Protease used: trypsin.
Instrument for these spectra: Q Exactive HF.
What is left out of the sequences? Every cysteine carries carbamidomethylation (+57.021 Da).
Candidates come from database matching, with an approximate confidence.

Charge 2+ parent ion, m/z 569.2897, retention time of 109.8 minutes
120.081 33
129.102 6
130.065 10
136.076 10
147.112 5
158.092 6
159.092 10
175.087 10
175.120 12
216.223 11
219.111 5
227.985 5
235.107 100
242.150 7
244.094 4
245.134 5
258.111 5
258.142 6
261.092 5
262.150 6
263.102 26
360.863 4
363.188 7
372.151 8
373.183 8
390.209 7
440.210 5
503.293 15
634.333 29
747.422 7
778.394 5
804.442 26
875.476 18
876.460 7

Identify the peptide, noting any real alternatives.
DFAGLMLQSR
ID confidence: 0.99

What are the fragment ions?
120.08: immonium F | 158.09: y1-NH3 | 175.12: y1 | 219.11: internal FA | 235.11: a2 | 242.15: internal LQ | 245.13: internal LM | 262.15: y2 | 263.10: b2 | 373.18: y3-NH3 | 390.21: y3 | 503.29: y4 | 634.33: y5 | 747.42: y6 | 804.44: y7 | 875.48: y8

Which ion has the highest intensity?
m/z: 235.107 | Ion: a2 | Description: the first 2 residues (DF), charge 1+, minus CO

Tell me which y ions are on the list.
y1, y2, y3, y4, y5, y6, y7 and y8.

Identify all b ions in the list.
b2.